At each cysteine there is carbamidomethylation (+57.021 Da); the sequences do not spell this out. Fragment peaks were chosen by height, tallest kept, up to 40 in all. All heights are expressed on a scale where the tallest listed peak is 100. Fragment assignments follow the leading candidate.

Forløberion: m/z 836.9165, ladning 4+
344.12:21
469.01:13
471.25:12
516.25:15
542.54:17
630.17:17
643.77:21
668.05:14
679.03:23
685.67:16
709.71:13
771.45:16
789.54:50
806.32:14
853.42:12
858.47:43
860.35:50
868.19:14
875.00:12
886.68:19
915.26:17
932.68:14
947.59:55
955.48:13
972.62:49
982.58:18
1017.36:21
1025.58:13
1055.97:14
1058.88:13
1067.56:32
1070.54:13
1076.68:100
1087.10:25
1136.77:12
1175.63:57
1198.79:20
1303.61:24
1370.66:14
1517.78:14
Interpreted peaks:
516.25: y4
789.54: y7
860.35: y8
947.59: y9
1076.68: y10
1175.63: y11
1303.61: y12
471.25: b5
972.62: b10
1198.79: b12
1370.66: b14
806.32: b17++
858.47: y16-H2O++
955.48: b10-NH3
1067.56: b11-H2O
Candidate peptides:
  AQSLASGELDIIDGLGAQSSQQVESADSAELVR: 0.90
Chemical formula: C138H230N40O56
Calculated mass: 3343.6379 Da
Mass error: -0.3 ppm
Neutral mass: 3343.637 Da

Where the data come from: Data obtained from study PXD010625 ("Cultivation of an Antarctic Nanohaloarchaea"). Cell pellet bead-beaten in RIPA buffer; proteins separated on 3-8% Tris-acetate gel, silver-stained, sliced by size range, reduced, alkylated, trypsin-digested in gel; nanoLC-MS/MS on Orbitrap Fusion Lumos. Sample details: run type: fraction series; organism: Candidatus Nanohaloarchaeum antarcticus with Halorubrum lacusprofundi (enrichment co-culture); material: cells (whole cell protein extract); extract: SDS-PAGE gel slice, in-gel trypsin digest; fraction: gel slice 52-95 kDa. The peptides result from digestion with trypsin. Which instrument? Orbitrap Fusion Lumos. The fragment scans are low resolution (about ±0.5 m/z).